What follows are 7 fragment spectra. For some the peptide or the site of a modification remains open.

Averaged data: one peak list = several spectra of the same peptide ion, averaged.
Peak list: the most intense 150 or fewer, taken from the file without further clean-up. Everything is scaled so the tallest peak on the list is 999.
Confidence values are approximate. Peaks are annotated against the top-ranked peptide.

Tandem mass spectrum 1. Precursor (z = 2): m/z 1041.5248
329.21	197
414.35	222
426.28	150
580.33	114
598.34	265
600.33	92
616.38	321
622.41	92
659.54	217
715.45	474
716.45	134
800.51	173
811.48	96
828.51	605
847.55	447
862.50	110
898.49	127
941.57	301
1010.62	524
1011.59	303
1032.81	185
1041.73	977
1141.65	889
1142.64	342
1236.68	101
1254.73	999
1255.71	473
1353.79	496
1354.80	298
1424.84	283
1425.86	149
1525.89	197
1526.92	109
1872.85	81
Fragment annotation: 414.35 y4+, 659.54 y7+ +GST, 847.55 y9+ +TS, 1010.62 y10+ +Y, 1141.65 y11+ +M, 1254.73 y12+ +I, 1353.79 y13+ +V, 1424.84 y14+ +A, 1525.89 y15+ +T, 828.51 b9+, 941.57 b10+ +I, 1236.68 y12-H2O+, 811.48 b9-NH3+, 800.51 a9+, 1032.81 precursor-H2O++, 1011.59 y10+ isotope, 1142.64 y11+ isotope, 1255.71 y12+ isotope, 1354.80 y13+ isotope, 1425.86 y14+ isotope, 1526.92 y15+ isotope
Proposed sequence: LPSGSDTAVIMYTSGSTGLPK 90%

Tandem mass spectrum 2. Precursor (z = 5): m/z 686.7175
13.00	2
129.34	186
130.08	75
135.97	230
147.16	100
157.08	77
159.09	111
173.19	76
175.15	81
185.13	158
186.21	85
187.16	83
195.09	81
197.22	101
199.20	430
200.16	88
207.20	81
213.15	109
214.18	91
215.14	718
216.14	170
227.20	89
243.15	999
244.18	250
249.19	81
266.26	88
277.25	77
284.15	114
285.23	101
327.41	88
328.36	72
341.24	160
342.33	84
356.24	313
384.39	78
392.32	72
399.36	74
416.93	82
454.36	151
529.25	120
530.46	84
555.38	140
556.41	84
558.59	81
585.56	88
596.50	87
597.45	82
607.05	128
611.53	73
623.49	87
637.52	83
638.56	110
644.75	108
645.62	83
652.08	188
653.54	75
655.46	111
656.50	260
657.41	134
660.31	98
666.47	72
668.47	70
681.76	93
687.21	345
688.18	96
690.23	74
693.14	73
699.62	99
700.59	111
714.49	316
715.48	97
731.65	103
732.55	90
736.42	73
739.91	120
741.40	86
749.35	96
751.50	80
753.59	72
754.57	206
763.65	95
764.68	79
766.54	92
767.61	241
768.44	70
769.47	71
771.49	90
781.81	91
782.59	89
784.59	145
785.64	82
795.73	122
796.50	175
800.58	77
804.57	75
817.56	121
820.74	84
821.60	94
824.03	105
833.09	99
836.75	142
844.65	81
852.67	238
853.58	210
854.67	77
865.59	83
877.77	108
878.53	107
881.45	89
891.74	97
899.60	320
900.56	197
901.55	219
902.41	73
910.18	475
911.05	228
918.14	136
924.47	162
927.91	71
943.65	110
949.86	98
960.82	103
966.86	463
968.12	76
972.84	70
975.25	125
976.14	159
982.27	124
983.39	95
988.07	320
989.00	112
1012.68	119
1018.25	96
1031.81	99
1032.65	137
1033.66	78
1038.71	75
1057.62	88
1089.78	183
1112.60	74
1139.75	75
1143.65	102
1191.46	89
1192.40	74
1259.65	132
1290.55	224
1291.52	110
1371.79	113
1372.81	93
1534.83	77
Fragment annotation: 147.16 y1+ +K, 284.15 y2+ +H, 341.24 y3+ +G, 454.36 y4+ +L, 555.38 y5+ +T, 656.50 y6+ +T, 784.59 y7+ +Q, 899.60 y8+ +D, 1012.68 y9+ +I, 1143.65 y10+ +M, 1371.79 y12+ +ID, 1534.83 y13+ +Y, 988.07 y26+++, 243.15 b2+ +LE, 356.24 b3+ +L, 637.52 b11++, 130.08 y1-NH3+, 266.26 y2-H2O+, 623.49 b6-H2O+, 215.14 a2+, 135.97 immonium Y, 657.41 y6+ isotope, 785.64 y7+ isotope, 900.56 y8+ isotope, 1372.81 y12+ isotope
Proposed sequence: LELIN[+0.9840]GGMC[+57.0215]M[+15.9949]HDEAAVHYIDMIDQTTLGHK 55%; else LELIN[+0.9840]GGM[+15.9949]C[+57.0215]MHDEAAVHYIDMIDQTTLGHK 45%
The doubt is over which residue is modified.

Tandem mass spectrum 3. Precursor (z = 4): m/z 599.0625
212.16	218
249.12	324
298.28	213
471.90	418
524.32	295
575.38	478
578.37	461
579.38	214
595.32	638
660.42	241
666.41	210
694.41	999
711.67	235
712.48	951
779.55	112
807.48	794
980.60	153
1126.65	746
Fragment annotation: 575.38 y5+, 712.48 y6+ +H, 471.90 y8++ +VM, 1126.65 y10+ +AL, 524.32 b5+, 595.32 b6+ +A, 298.28 b6++, 694.41 b7+ +V, 807.48 b8+ +L, 711.67 y13-H2O++, 212.16 b2-NH3+, 666.41 a7+, 779.55 a8+
Proposed sequence: NNASHAVLFEALALVMHLDAEK 90%

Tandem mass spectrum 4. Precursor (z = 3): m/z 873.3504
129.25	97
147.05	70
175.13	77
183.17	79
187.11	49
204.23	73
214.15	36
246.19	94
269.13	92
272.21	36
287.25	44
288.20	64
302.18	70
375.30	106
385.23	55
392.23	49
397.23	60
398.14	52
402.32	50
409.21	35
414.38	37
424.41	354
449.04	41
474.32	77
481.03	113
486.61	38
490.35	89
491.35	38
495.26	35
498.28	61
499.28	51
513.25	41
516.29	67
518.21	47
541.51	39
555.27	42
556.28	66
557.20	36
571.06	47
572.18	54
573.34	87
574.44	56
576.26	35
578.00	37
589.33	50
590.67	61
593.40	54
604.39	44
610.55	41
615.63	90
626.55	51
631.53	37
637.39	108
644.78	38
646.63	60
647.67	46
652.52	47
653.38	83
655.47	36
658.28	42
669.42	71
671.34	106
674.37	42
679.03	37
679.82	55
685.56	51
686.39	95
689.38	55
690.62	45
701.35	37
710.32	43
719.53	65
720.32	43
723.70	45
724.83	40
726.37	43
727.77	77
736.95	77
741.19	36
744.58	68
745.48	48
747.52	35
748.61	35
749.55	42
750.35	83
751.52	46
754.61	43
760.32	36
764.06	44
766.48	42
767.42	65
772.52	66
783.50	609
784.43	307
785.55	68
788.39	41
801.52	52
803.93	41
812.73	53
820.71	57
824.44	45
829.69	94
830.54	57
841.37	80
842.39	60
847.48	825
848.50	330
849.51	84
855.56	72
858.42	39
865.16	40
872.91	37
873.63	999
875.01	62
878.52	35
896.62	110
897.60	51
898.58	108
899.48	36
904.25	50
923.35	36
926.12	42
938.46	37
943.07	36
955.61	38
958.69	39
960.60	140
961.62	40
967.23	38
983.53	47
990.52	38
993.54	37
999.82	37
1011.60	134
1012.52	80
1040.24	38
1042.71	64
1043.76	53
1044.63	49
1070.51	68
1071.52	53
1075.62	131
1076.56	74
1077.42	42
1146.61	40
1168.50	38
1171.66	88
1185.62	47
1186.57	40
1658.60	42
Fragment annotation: 175.13 y1+ +R, 246.19 y2+ +A, 375.30 y3+ +E, 490.35 y4+ +D, 637.39 y5+ +M[+15.9949], 750.35 y6+ +L, 847.48 y7+ +P, 424.41 y7++, 960.60 y8+ +L, 481.03 y8++, 1075.62 y9+ +D, 1146.61 y10+ +A, 269.13 b2+ +MH, 397.23 b3+ +Q, 498.28 b4+ +T, 555.27 b5+ +G, 669.42 b6+ +N, 841.37 b8+ +DG, 898.58 b9+ +G, 955.61 b10+ +G, 1070.51 b11+ +D, 1185.62 b12+ +D, 593.40 b12++, 736.95 b15++ +GDD, 772.52 b16++ +A, 1658.60 b17+ +D, 767.42 b7-NH3+, 938.46 b10-NH3+, 727.77 b15-H2O++, 829.69 b17++ or y24+++, 491.35 y4+ isotope, 751.52 y6+ isotope, 848.50 y7+ isotope, 899.48 b9+ isotope, 961.62 y8+ isotope, 1071.52 b11+ isotope, 1076.56 y9+ isotope, 1186.57 b12+ isotope
Proposed sequence: MHQTGNDGGGDDGDDADLPLM[+15.9949]DEAR 99%

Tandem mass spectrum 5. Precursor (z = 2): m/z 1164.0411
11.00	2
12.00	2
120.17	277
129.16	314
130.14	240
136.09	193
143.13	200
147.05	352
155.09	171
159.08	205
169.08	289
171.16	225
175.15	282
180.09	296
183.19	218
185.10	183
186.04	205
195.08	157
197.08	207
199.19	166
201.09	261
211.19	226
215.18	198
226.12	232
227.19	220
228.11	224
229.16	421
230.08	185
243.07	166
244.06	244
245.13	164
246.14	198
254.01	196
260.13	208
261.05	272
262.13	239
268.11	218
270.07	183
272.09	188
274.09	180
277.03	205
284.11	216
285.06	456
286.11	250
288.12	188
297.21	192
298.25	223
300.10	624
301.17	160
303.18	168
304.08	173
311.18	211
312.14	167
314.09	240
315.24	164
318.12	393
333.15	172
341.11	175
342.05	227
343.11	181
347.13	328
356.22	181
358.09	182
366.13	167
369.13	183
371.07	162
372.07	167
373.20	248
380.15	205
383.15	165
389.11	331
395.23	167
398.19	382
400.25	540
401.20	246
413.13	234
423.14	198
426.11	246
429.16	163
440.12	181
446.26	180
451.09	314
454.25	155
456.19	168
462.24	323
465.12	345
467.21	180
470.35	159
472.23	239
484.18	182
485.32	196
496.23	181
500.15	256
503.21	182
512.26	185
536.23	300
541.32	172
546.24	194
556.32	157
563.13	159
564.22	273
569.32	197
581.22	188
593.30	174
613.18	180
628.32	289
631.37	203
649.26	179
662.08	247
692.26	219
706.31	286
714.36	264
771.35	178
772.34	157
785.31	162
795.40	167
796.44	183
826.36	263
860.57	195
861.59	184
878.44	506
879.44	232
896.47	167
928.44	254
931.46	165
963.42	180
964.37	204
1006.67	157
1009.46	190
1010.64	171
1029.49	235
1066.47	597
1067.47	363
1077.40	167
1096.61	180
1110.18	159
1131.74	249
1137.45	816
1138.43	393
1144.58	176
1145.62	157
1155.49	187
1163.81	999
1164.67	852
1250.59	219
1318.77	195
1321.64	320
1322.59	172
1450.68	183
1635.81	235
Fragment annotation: 147.05 y1+ +K, 260.13 y2+ +L, 347.13 y3+ +S, 462.24 y4+ +D, 593.30 y5+ +M, 706.31 y6+ +L, 878.44 y8+ +GD, 1009.46 y9+ +M, 1066.47 y10+ +G, 1137.45 y11+ +A, 569.32 y11++, 1250.59 y12+ +I, 1321.64 y13+ +A, 1450.68 y14+ +E, 1635.81 y16+ +GQ, 261.05 b2+ +LM[+15.9949], 318.12 b3+ +G, 465.12 b4+ +M[+15.9949], 564.22 b5+ +V, 692.26 b6+ +Q, 1077.40 b10+, 129.16 y1-H2O+, 243.07 b2-H2O+, 300.10 b3-H2O+, 546.24 b5-H2O+, 536.23 a5+, 879.44 y8+ isotope, 1067.47 y10+ isotope, 1138.43 y11+ isotope, 1322.59 y13+ isotope
Proposed sequence: LM[+15.9949]GM[+15.9949]VQGQEAIAGMGDLMDSLK 99%

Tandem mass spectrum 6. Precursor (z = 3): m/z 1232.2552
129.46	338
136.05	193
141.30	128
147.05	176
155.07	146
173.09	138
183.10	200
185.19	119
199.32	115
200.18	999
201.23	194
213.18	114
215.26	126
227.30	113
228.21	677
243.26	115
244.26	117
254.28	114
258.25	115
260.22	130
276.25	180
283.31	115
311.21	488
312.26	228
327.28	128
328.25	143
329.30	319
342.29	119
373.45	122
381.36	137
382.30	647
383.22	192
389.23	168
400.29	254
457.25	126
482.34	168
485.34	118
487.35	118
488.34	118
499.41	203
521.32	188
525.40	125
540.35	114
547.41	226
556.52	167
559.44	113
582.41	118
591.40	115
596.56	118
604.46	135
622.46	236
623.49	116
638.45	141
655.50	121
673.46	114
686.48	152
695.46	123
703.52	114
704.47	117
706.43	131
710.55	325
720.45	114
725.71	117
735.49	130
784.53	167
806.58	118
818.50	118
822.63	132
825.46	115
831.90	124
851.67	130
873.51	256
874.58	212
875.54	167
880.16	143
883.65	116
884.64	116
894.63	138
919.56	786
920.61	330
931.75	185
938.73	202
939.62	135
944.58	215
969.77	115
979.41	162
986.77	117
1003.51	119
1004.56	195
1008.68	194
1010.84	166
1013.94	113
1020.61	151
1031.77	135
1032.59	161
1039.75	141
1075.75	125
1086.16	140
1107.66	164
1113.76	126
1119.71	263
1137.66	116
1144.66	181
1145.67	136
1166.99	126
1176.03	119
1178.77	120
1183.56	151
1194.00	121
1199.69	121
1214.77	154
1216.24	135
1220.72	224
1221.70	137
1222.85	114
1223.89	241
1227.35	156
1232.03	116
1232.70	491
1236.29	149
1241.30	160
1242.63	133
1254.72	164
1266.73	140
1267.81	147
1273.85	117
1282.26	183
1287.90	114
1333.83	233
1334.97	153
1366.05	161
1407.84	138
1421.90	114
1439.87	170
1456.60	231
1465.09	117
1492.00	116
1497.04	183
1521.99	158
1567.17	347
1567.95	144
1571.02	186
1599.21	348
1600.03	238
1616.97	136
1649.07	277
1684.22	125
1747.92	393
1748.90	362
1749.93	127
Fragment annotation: 276.25 y2+ +EK, 389.23 y3+ +I, 547.41 y5+ +GT, 710.55 y6+ +Y, 873.51 y7+ +Y, 944.58 y8+ +A, 1144.66 y10+ +SL, 1747.92 y15+, 938.73 y16++ +K, 1119.71 y19++ +AQY, 1497.04 y25++, 1599.21 y27++ +GF, 228.21 b2+ +NI, 329.30 b3+ +T, 400.29 b4+ +A, 499.41 b5+ +V, 703.52 b7+ +GF, 818.50 b8+ +D, 258.25 y2-H2O+, 311.21 b3-H2O+, 382.30 b4-H2O+, 482.34 b5-NH3+, 200.18 a2+, 136.05 immonium Y, 1145.67 y10+ isotope, 1748.90 y15+ isotope
Proposed sequence: NITAVGFDM[+15.9949]DYTLAQYKPETFESLAYYGTIEK 99%

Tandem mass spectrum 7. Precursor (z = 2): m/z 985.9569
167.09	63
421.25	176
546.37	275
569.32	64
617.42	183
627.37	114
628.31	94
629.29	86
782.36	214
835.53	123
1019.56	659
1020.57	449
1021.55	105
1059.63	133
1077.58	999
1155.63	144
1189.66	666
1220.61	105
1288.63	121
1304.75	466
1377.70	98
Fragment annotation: 546.37 y4+, 617.42 y5+ +A, 835.53 y7+ +FA, 1019.56 y9+ +PS, 1189.66 y11+ +IG, 1304.75 y12+ +D, 782.36 b7+, 1059.63 y10-NH3+, 421.25 a4+, 1020.57 y9+ isotope
Proposed sequence: N[+0.9840]GIYM[+15.9949]ADIGPSFAAHAYR 90%

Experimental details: Organism of origin: Zea mays. Fragmented by HCD. Fragments were measured at unit resolution, so match them within 0.5 m/z.